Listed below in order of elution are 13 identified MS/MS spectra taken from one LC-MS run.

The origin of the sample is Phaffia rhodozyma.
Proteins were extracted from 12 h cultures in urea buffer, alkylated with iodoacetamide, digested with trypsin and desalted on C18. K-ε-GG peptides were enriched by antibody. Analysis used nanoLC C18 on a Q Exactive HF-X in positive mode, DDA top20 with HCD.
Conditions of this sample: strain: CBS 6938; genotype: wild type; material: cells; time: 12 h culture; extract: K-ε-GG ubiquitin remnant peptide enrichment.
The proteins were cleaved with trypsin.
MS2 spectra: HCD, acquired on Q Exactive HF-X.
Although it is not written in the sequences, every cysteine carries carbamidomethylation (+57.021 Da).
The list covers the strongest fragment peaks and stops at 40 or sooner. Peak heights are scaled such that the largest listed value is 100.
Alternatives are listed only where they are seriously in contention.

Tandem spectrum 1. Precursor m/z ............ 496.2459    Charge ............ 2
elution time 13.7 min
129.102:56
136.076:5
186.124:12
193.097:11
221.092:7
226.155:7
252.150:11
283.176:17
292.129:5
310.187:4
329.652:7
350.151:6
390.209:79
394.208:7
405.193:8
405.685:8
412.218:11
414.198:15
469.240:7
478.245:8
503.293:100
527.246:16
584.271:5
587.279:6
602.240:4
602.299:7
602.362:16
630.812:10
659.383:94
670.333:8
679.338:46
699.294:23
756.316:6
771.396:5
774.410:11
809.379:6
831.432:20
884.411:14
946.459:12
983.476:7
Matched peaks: 587.279 is y5, 771.396 is y7 +AI, 221.092 is b2 +GY, 292.129 is b3 +A, 129.102 is y1-H2O, 193.097 is a2, 136.076 is imm Y
Top hit: GYAIHDTSK
Probability: 90%
Error: +0.2 ppm
Protein match: alcohol dehydrogenase (NADP(+)) (ADH6, A0A0F7SFN0)
Location: 5-13

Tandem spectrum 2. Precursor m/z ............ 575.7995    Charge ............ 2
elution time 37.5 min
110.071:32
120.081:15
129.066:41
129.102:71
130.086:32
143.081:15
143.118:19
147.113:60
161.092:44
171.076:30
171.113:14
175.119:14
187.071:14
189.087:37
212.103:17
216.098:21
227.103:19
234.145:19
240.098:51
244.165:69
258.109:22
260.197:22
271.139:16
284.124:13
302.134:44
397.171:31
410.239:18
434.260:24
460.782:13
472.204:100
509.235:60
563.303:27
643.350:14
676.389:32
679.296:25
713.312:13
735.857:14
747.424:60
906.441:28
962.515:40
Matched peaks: 147.113 is y1 +K, 234.145 is y2 +S, 434.260 is y4 +SL, 563.303 is y5 +E, 676.389 is y6 +L, 747.424 is y7 +A, 962.515 is y9 +SQ, 189.087 is b2 +TS, 129.102 is y1-H2O, 130.086 is y1-NH3, 171.076 is b2-H2O, 258.109 is b3-H2O, 161.092 is a2
Top hit: TSSQALESLSK
Probability: 99%
Error: -2.9 ppm
Protein match: Uncharacterized protein (A0A0F7SSI9)
Location: 643-653

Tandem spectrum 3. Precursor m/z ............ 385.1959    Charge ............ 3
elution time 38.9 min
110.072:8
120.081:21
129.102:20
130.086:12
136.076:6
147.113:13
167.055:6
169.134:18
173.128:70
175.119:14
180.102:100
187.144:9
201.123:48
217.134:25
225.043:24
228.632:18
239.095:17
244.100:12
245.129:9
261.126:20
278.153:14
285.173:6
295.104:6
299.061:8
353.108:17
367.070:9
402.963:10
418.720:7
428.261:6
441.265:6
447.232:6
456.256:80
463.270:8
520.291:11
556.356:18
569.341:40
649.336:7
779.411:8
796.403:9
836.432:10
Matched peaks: 147.113 is y1 +K, 278.153 is y2 +M, 520.291 is y3 +K(gg), 649.336 is y4 +E, 796.403 is y5 +F, 447.232 is y6^2 +P, 261.126 is b2 +LM(ox), 129.102 is y1-H2O, 130.086 is y1-NH3, 120.081 is imm F
Top hit: LM(ox)PFEK(gg)MK
Probability: 99%
Error: -1.1 ppm
Protein match: Thioredoxin binding protein TBP-2/VDUP1 (A0A0F7SEU7)
Location: 361-368

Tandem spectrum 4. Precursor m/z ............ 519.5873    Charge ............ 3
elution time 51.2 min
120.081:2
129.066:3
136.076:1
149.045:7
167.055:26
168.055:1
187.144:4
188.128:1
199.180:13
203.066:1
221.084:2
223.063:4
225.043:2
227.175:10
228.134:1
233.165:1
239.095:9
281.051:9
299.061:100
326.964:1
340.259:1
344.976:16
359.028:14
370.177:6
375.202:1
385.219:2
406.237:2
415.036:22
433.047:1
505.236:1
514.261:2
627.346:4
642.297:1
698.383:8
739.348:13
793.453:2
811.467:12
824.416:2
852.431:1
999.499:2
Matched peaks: 505.236 is y4, 642.297 is y5 +H, 739.348 is y6 +P, 370.177 is y6^2, 852.431 is y7 +I, 999.499 is y8 +F, 129.066 is b2 +GA, 120.081 is imm F
Top hit: GASDGGIFIPHSENR
Probability: 90%
Error: +1.4 ppm
Protein match: 60s ribosomal protein l5 (A0A0F7SHW7)
Location: 167-181
Another precursor seems to contribute: LLLAIEHTK/2 at m/z 519.32, with 227.175 is b2, 340.259 is b3, 385.219 is y3, 514.261 is y4, 627.346 is y5, 698.383 is y6, 811.467 is y7

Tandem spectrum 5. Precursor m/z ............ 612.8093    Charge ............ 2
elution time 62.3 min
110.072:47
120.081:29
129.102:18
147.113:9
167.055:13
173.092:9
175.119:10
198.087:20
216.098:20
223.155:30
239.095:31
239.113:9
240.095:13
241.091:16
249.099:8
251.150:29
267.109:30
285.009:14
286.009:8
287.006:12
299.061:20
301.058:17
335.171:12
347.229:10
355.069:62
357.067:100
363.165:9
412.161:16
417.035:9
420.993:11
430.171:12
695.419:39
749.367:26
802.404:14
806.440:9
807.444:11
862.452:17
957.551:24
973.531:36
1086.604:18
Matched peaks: 347.229 is y3 +SKL, 749.367 is y7, 862.452 is y8 +I, 216.098 is b3 +GSA, 363.165 is b4 +F, 198.087 is b3-H2O, 335.171 is a4, 120.081 is imm F
Top hit: GSAFITEGDSKL
Probability: 90%
Error: +0.5 ppm
Protein match: Malate dehydrogenase (A0A0F7SUY4)
Location: 326-337

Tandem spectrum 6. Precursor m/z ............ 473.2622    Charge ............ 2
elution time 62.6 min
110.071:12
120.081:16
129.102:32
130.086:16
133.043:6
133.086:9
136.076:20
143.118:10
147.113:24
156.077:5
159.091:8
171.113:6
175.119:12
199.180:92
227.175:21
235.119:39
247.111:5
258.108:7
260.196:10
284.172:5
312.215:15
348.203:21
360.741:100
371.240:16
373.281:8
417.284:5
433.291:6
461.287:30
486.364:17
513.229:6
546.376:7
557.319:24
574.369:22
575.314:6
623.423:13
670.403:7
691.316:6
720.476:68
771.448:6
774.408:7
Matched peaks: 175.119 is y1 +R, 371.240 is y3 +PV, 557.319 is y4 +W, 670.403 is y5 +L, 771.448 is y6 +T, 258.108 is b3-H2O, 159.091 is imm W
Top hit: SSTLWPVR
Probability: 90%
Error: +2.0 ppm
Protein match: Uncharacterized membrane protein (A0A0F7SFY2)
Location: 41-48

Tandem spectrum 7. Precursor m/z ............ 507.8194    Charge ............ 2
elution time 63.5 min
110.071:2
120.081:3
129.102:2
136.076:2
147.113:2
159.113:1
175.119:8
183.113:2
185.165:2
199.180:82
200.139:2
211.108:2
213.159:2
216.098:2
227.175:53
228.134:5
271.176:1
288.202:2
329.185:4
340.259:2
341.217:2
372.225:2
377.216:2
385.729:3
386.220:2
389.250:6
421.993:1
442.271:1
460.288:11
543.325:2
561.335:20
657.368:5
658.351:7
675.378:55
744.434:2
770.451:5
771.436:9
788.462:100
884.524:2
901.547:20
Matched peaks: 175.119 is y1 +R, 288.202 is y2 +L, 389.250 is y3 +T, 460.288 is y4 +A, 561.335 is y5 +T, 675.378 is y6 +N, 788.462 is y7 +L, 901.547 is y8 +L, 227.175 is b2 +IL, 340.259 is b3 +L, 271.176 is y2-NH3, 372.225 is y3-NH3, 543.325 is y5-H2O, 657.368 is y6-H2O, 658.351 is y6-NH3, 329.185 is y6-H2O^2, 770.451 is y7-H2O, 771.436 is y7-NH3, 385.729 is y7-H2O^2, 386.220 is y7-NH3^2, 884.524 is y8-NH3, 199.180 is a2, 200.139 is LN-CO internal, 216.098 is NT internal, 228.134 is LN internal, 341.217 is LLN internal
Top hit: ILLNTATLR
Probability: 99%
Error: +0.9 ppm
Protein match: Elongation factor 3 (A0A0F7SH72)
Location: 443-451

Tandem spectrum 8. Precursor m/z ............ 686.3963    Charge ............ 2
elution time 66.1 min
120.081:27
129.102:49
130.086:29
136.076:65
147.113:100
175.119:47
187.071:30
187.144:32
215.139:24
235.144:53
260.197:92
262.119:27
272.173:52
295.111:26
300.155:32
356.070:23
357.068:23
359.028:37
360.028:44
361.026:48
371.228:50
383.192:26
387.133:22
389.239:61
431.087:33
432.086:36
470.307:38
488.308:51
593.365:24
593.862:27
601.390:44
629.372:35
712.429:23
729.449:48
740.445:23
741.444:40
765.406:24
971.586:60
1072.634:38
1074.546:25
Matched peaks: 147.113 is y1 +K, 260.197 is y2 +L, 389.239 is y3 +E, 488.308 is y4 +V, 601.390 is y5 +L, 729.449 is y6 +Q, 971.586 is y7 +K(gg), 1072.634 is y8 +T, 593.365 is y9^2 +L, 187.071 is b2 +AD, 300.155 is b3 +L, 129.102 is y1-H2O, 130.086 is y1-NH3, 371.228 is y3-H2O, 712.429 is y6-NH3, 383.192 is b4-H2O, 187.144 is LT-CO internal, 215.139 is LT internal, 593.862 is y9^2+i
Top hit: ADLTK(gg)QLVELK
Probability: 99%
Error: +0.8 ppm
Protein match: Ribosomal protein l35 (A0A0F7SJZ7)
Location: 19-29

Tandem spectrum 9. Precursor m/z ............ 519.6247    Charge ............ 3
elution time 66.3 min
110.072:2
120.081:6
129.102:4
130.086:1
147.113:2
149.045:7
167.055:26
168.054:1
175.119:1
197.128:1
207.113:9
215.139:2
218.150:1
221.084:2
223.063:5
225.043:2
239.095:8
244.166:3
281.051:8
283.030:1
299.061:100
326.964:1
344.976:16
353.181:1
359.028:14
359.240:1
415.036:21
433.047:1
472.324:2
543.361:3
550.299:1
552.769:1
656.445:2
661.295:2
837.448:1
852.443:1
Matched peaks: 175.119 is y1 +R, 359.240 is y3 +AL, 472.324 is y4 +L, 543.361 is y5 +A, 656.445 is y6 +L, 353.181 is b3-H2O, 215.139 is a2
Top hit: EIQCK(gg)QLALALR
Probability: 90%
Error: +1.2 ppm
Protein match: 5-methyltetrahydropteroyltriglutamate--homocysteine S-methyltransferase (A0A0F7SQW7)
Location: 585-596

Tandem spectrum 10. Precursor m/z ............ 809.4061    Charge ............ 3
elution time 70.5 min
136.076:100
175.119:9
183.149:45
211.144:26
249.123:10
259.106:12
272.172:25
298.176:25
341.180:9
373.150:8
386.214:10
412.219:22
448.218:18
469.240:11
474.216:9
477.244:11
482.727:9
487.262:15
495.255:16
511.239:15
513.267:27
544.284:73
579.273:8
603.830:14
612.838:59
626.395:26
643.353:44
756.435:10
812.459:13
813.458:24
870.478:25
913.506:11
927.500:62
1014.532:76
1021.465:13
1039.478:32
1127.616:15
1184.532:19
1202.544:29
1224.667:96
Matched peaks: 175.119 is y1 +R, 272.172 is y2 +P, 386.214 is y3 +N, 487.262 is y4 +T, 544.284 is y5 +G, 643.353 is y6 +V, 756.435 is y7 +L, 813.458 is y8 +G, 870.478 is y9 +G, 927.500 is y10 +G, 1014.532 is y11 +S, 1127.616 is y12 +L, 1224.667 is y13 +P, 612.838 is y13^2, 341.180 is b4, 412.219 is b5 +A, 513.267 is b6 +T, 1039.478 is b13, 1202.544 is b14 +Y, 603.830 is y13-H2O^2, 495.255 is b6-H2O, 1021.465 is b13-H2O, 1184.532 is b14-H2O, 183.149 is PL-CO internal, 211.144 is PL internal, 298.176 is PLS internal, 469.240 is PLSGGG internal, 136.076 is imm Y
Top hit: TPAAATPGGNGSGYPLSGGGLVGTNPR
Probability: 99%
Error: -0.9 ppm
Protein match: Predicted transcriptional regulator (A0A0F7SVQ9)
Location: 347-373

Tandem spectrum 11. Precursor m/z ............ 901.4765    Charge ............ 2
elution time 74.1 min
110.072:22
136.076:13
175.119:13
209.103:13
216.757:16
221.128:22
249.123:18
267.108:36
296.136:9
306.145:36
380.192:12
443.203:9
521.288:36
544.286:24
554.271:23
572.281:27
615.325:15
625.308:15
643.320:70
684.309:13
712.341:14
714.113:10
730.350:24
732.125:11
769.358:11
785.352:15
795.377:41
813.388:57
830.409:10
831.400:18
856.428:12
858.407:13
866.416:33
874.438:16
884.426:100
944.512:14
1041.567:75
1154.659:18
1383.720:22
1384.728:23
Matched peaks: 175.119 is y1 +R, 944.512 is y7, 1041.567 is y8 +P, 521.288 is y8^2, 1154.659 is y9 +L, 1383.720 is y12 +GGD, 249.123 is b2 +TF, 306.145 is b3 +G, 221.128 is a2, 1384.728 is y12+i
Top hit: TFGIGGDLPPK(gg)TDLTR
Probability: 90%
Error: +0.8 ppm
Protein match: 60S ribosomal protein L8 (A0A0F7SPL4)
Location: 35-50

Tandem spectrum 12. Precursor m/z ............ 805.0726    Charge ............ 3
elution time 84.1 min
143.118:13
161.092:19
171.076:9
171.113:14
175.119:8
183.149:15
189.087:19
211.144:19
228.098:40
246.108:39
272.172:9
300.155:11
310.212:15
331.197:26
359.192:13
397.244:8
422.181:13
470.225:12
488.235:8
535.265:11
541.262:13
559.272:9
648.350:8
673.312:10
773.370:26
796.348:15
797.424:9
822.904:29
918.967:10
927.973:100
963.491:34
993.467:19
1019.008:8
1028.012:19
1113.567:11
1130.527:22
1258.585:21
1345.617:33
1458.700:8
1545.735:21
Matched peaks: 175.119 is y1 +R, 422.181 is y3 +SC, 535.265 is y4 +L, 648.350 is y5 +I, 993.467 is y8 +SEE, 1130.527 is y9 +H, 1258.585 is y11 +GA, 1345.617 is y12 +S, 673.312 is y12^2, 1458.700 is y13 +L, 1545.735 is y14 +S, 773.370 is y14^2, 822.904 is y15^2 +V, 927.973 is y17^2 +PI, 963.491 is y18^2 +A, 1028.012 is y19^2 +E, 189.087 is b2 +TS, 246.108 is b3 +G, 359.192 is b4 +L, 488.235 is b5 +E, 559.272 is b6 +A, 918.967 is y17-H2O^2, 1019.008 is y19-H2O^2, 171.076 is b2-H2O, 228.098 is b3-H2O, 470.225 is b5-H2O, 541.262 is b6-H2O, 161.092 is a2, 331.197 is a4, 143.118 is GL-CO internal, 171.113 is GL internal, 183.149 is PI-CO internal, 211.144 is PI internal, 300.155 is GLE internal, 310.212 is PIV internal, 397.244 is PIVS internal
Top hit: TSGLEAPIVSLSGAHSEEILSCR
Probability: 99%
Error: +0.2 ppm
Protein match: U5 snRNP-specific protein-like factor and related proteins (A0A0F7SEU5)
Location: 56-78

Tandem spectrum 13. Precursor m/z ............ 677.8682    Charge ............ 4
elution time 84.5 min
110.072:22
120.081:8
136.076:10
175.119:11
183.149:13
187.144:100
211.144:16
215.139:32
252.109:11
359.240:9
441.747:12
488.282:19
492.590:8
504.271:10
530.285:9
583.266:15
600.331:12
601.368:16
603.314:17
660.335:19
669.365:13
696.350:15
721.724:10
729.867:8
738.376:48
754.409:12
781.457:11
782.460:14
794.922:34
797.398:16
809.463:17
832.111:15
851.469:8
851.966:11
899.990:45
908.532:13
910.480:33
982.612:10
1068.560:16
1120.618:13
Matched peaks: 175.119 is y1 +R, 359.240 is y3 +IA, 488.282 is y4 +E, 601.368 is y5 +I, 809.463 is y7 +AH, 908.532 is y8 +V, 1068.560 is y9 +C, 603.314 is y10^2 +H, 660.335 is y11^2 +N, 738.376 is y13^2 +GV, 492.590 is y13^3, 794.922 is y14^2 +I, 530.285 is y14^3, 851.469 is y15^2 +L, 899.990 is y16^2 +P, 600.331 is y16^3, 721.724 is y19^3 +HNI, 832.111 is y22^3 +SLM, 215.139 is b2 +TL, 797.398 is b7, 910.480 is b8 +I, 504.271 is b9^2 +P, 1120.618 is b10 +L, 729.867 is y13-NH3^2, 187.144 is a2, 183.149 is IP-CO internal, 211.144 is IP internal, 252.109 is HN internal, 110.072 is imm H, 851.966 is y15^2+i
Top hit: TLSLMHNIPLIGVNHCVAHIEIAR
Probability: 99%
Error: +0.8 ppm
Protein match: N(6)-L-threonylcarbamoyladenine synthase (A0A0F7SW40)
Location: 119-142